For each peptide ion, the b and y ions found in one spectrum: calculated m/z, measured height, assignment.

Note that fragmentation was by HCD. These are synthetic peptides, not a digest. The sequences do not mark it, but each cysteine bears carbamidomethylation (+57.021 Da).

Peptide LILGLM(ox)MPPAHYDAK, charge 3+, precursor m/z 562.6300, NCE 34
m/z=147.11, I=1311 (y1)
m/z=218.15, I=2012 (y2)
m/z=227.18, I=2957 (b2)
m/z=333.18, I=305 (y3)
m/z=401.20, I=405 (y7^2+)
m/z=449.72, I=1311 (y8^2+)
m/z=496.24, I=463 (y4)
m/z=633.30, I=717 (y5)
m/z=673.82, I=794 (y12^2+)
m/z=704.34, I=384 (y6)
m/z=730.36, I=272 (y13^2+)
m/z=801.39, I=1848 (y7)
m/z=898.44, I=10000 (y8)
m/z=1029.48, I=1525 (y9)
m/z=1176.52, I=291 (y10)

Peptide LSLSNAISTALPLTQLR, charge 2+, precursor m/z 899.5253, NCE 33
m/z=175.12, I=1570 (y1)
m/z=201.12, I=1067 (b2)
m/z=288.20, I=506 (y2)
m/z=314.21, I=339 (b3)
m/z=401.24, I=307 (b4)
m/z=416.26, I=421 (y3)
m/z=517.31, I=256 (y4)
m/z=586.32, I=1041 (b6)
m/z=727.45, I=5288 (y6)
m/z=840.53, I=2369 (y7)
m/z=911.57, I=2197 (y8)
m/z=1012.61, I=2262 (y9)
m/z=1099.65, I=10000 (y10)
m/z=1212.73, I=4805 (y11)
m/z=1283.77, I=1581 (y12)
m/z=1397.81, I=1260 (y13)
m/z=1484.84, I=1018 (y14)

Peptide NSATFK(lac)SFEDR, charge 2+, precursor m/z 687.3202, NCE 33
m/z=175.12, I=4031 (y1)
m/z=202.08, I=5127 (b2)
m/z=273.12, I=2920 (b3)
m/z=290.15, I=2179 (y2)
m/z=361.18, I=126 (b6^2+)
m/z=374.17, I=1028 (b4)
m/z=419.19, I=1030 (y3)
m/z=427.21, I=311 (y6^2+)
m/z=500.74, I=756 (y7^2+)
m/z=521.24, I=101 (b5)
m/z=542.75, I=137 (b9^2+)
m/z=551.26, I=144 (y8^2+)
m/z=566.26, I=2092 (y4)
m/z=653.29, I=10000 (y5)
m/z=721.35, I=115 (b6)
m/z=808.38, I=165 (b7)
m/z=853.41, I=8750 (y6)
m/z=1000.47, I=8237 (y7)
m/z=1084.49, I=393 (b9)
m/z=1101.52, I=9995 (y8)
m/z=1172.56, I=4712 (y9)
m/z=1259.59, I=378 (y10)

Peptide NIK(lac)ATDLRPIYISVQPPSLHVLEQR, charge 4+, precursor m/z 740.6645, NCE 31
m/z=175.12, I=1763 (y1)
m/z=228.13, I=3379 (b2)
m/z=273.16, I=1208 (y4^2+)
m/z=303.18, I=1847 (y2)
m/z=361.20, I=24 (b9^3+)
m/z=391.22, I=395 (y6^2+)
m/z=428.25, I=2749 (b3)
m/z=432.22, I=582 (y3)
m/z=491.28, I=310 (y8^2+)
m/z=497.28, I=454 (y13^3+)
m/z=499.29, I=729 (b4)
m/z=539.80, I=321 (y9^2+)
m/z=545.30, I=746 (y4)
m/z=588.33, I=10000 (y10^2+)
m/z=589.32, I=2041 (y15^3+)
m/z=600.34, I=190 (b5)
m/z=652.36, I=130 (y11^2+)
m/z=701.89, I=116 (y12^2+)
m/z=711.40, I=165 (y18^3+)
m/z=715.36, I=35 (b6)
m/z=745.41, I=778 (y13^2+)
m/z=749.10, I=656 (y19^3+)
m/z=781.43, I=1661 (y6)
m/z=787.44, I=149 (y20^3+)
m/z=801.95, I=107 (y14^2+)
m/z=821.12, I=773 (y21^3+)
m/z=844.80, I=885 (y22^3+)
m/z=893.00, I=354 (b15^2+)
m/z=894.52, I=94 (y7)
m/z=911.51, I=1605 (y23^3+)
m/z=981.55, I=845 (y8)
m/z=984.55, I=67 (b8)
m/z=1033.57, I=47 (b18^2+)
m/z=1078.60, I=2578 (y9)
m/z=1123.14, I=128 (y19^2+)
m/z=1158.64, I=656 (b20^2+)
m/z=1175.65, I=6924 (y10)
m/z=1194.68, I=97 (b10)
m/z=1231.18, I=71 (y21^2+)
m/z=1266.70, I=132 (y22^2+)
m/z=1303.71, I=356 (y11)
m/z=1357.75, I=322 (b11)
m/z=1366.76, I=31 (y23^2+)
m/z=1470.83, I=62 (b12)
m/z=1489.81, I=151 (y13)
m/z=1557.86, I=516 (b13)

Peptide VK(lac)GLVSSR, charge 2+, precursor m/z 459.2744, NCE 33
m/z=175.12, I=615 (y1)
m/z=262.15, I=453 (y2)
m/z=300.19, I=1031 (b2)
m/z=349.18, I=920 (y3)
m/z=357.21, I=741 (b3)
m/z=409.74, I=836 (y7^2+)
m/z=448.25, I=1327 (y4)
m/z=470.30, I=180 (b4)
m/z=561.34, I=925 (y5)
m/z=618.36, I=10000 (y6)
m/z=818.47, I=2639 (y7)

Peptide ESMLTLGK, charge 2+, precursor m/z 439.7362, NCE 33
m/z=147.11, I=2595 (y1)
m/z=204.13, I=10000 (y2)
m/z=217.08, I=500 (b2)
m/z=317.22, I=4873 (y3)
m/z=418.27, I=8208 (y4)
m/z=531.35, I=4934 (y5)
m/z=662.39, I=1901 (y6)
m/z=749.42, I=626 (y7)

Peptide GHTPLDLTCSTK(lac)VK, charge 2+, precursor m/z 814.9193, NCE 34
m/z=147.11, I=1065 (y1)
m/z=195.09, I=10000 (b2)
m/z=246.18, I=613 (y2)
m/z=296.14, I=8511 (b3)
m/z=446.30, I=789 (y3)
m/z=547.34, I=594 (y4)
m/z=621.30, I=338 (b6)
m/z=634.38, I=920 (y5)
m/z=895.46, I=125 (y7)
m/z=1183.54, I=151 (b11)

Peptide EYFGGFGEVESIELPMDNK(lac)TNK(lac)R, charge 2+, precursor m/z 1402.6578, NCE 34
m/z=175.12, I=964 (y1)
m/z=293.11, I=578 (b2)
m/z=489.28, I=390 (y3)
m/z=554.22, I=345 (b5)
m/z=590.33, I=602 (y4)
m/z=790.44, I=549 (y5)
m/z=904.48, I=3486 (y6)
m/z=986.43, I=279 (b9)
m/z=1019.51, I=751 (y7)
m/z=1247.60, I=10000 (y9)
m/z=1360.69, I=2529 (y10)
m/z=1489.73, I=2361 (y11)
m/z=1602.82, I=497 (y12)
m/z=1689.85, I=1290 (y13)
m/z=1818.89, I=969 (y14)

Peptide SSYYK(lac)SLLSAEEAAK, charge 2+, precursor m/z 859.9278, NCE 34
m/z=147.11, I=2715 (y1)
m/z=175.07, I=293 (b2)
m/z=218.15, I=1528 (y2)
m/z=289.19, I=1748 (y3)
m/z=338.13, I=3252 (b3)
m/z=418.23, I=2092 (y4)
m/z=451.22, I=1119 (b7^2+)
m/z=501.20, I=399 (b4)
m/z=547.27, I=2035 (y5)
m/z=618.31, I=2242 (y6)
m/z=701.31, I=746 (b5)
m/z=705.34, I=6035 (y7)
m/z=818.43, I=4734 (y8)
m/z=931.51, I=3225 (y9)
m/z=1018.54, I=10000 (y10)
m/z=1172.58, I=533 (b10)
m/z=1218.66, I=4307 (y11)
m/z=1381.72, I=1227 (y12)

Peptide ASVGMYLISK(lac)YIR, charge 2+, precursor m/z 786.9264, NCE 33
m/z=159.08, I=1116 (b2)
m/z=175.12, I=3667 (y1)
m/z=258.14, I=234 (b3)
m/z=288.20, I=748 (y2)
m/z=315.17, I=1802 (b4)
m/z=446.21, I=389 (b5)
m/z=451.27, I=1152 (y3)
m/z=651.38, I=1891 (y4)
m/z=738.41, I=7568 (y5)
m/z=851.50, I=9370 (y6)
m/z=964.58, I=8745 (y7)
m/z=1127.65, I=10000 (y8)
m/z=1258.69, I=2216 (y9)
m/z=1315.71, I=6362 (y10)
m/z=1414.78, I=481 (y11)

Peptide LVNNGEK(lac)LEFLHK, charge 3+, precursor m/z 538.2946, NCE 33
m/z=147.11, I=7349 (y1)
m/z=213.16, I=5132 (b2)
m/z=284.17, I=9277 (y2)
m/z=327.20, I=1797 (b3)
m/z=393.73, I=376 (y6^2+)
m/z=397.26, I=3337 (y3)
m/z=441.25, I=628 (b4)
m/z=493.79, I=1781 (y7^2+)
m/z=544.32, I=6587 (y4)
m/z=558.31, I=515 (y8^2+)
m/z=586.82, I=1912 (y9^2+)
m/z=627.31, I=1205 (b6)
m/z=643.84, I=1893 (y10^2+)
m/z=673.37, I=8647 (y5)
m/z=700.86, I=2355 (y11^2+)
m/z=750.40, I=445 (y12^2+)
m/z=786.45, I=10000 (y6)
m/z=827.43, I=446 (b7)
m/z=986.57, I=7573 (y7)
m/z=1115.61, I=1459 (y8)
m/z=1172.63, I=5742 (y9)
m/z=1286.67, I=1033 (y10)

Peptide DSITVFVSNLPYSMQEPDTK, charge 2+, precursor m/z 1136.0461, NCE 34
m/z=147.11, I=3176 (y1)
m/z=203.07, I=2544 (b2)
m/z=248.16, I=5962 (y2)
m/z=316.15, I=3091 (b3)
m/z=417.20, I=7021 (b4)
m/z=460.24, I=10000 (y4)
m/z=1195.53, I=5762 (y10)

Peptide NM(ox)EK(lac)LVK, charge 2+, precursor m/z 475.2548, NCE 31
m/z=147.11, I=10000 (y1)
m/z=246.18, I=2932 (y2)
m/z=262.09, I=1886 (b2)
m/z=296.13, I=703 (b4^2+)
m/z=359.27, I=1437 (y3)
m/z=391.13, I=803 (b3)
m/z=418.23, I=1360 (y6^2+)
m/z=559.38, I=3828 (y4)
m/z=591.24, I=545 (b4)
m/z=688.42, I=4131 (y5)
m/z=704.33, I=1736 (b5)
m/z=803.40, I=270 (b6)
m/z=835.46, I=1276 (y6)

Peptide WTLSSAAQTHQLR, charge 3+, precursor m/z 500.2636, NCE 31
m/z=175.12, I=3574 (y1)
m/z=277.16, I=924 (y4^2+)
m/z=288.13, I=3025 (b2)
m/z=288.20, I=2307 (y2)
m/z=327.69, I=906 (y5^2+)
m/z=391.72, I=984 (y6^2+)
m/z=416.26, I=5322 (y3)
m/z=427.24, I=3413 (y7^2+)
m/z=462.75, I=3591 (y8^2+)
m/z=488.25, I=196 (b4)
m/z=506.27, I=4480 (y9^2+)
m/z=542.26, I=254 (b10^2+)
m/z=549.79, I=10000 (y10^2+)
m/z=553.32, I=5034 (y4)
m/z=606.33, I=5015 (y11^2+)
m/z=646.32, I=106 (b6)
m/z=654.37, I=6411 (y5)
m/z=656.85, I=3035 (y12^2+)
m/z=662.84, I=118 (b12^2+)
m/z=782.43, I=4229 (y6)
m/z=845.42, I=45 (b8)
m/z=853.46, I=4221 (y7)
m/z=924.50, I=2191 (y8)
m/z=1011.53, I=2264 (y9)
m/z=1083.52, I=14 (b10)
m/z=1098.57, I=2408 (y10)
m/z=1211.65, I=20 (y11)